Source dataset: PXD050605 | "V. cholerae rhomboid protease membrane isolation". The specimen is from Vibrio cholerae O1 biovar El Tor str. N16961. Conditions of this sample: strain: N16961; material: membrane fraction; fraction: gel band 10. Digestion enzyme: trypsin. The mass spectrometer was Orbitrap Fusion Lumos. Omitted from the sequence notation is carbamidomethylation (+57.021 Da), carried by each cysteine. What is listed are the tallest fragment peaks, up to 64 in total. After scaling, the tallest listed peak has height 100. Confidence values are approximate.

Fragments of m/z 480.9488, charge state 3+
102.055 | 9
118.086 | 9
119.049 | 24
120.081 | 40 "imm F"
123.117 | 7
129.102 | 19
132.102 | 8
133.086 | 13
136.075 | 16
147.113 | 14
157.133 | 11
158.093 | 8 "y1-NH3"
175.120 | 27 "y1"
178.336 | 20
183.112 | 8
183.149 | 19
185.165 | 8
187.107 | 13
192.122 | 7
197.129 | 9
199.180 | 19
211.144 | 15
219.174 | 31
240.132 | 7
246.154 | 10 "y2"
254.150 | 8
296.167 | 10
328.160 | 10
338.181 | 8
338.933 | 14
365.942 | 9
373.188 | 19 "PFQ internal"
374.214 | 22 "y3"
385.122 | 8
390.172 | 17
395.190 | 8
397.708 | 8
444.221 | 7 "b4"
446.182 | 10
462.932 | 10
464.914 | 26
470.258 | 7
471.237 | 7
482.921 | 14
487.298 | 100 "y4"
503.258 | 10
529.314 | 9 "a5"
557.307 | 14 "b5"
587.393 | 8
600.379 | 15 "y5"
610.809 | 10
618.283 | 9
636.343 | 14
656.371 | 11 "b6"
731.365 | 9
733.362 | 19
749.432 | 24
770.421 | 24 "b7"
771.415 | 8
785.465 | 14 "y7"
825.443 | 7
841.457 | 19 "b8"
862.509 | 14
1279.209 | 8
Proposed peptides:
  APFQIVNAILQAR	very strong, 99%
PTMs: none
Monoisotopic mass: 1439.8249 Da
Precursor error: -0.2 ppm
Backbone bonds with an ion: 9 of 12
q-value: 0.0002
Protein match: UDP-N-acetylglucosamine--N-acetylmuramyl-(pentapeptide) pyrophosphoryl-undecaprenol N-acetylglucosamine transferase (murG, Q9KPG7)
Species: Vibrio cholerae
Order taken from the database: A1-Q4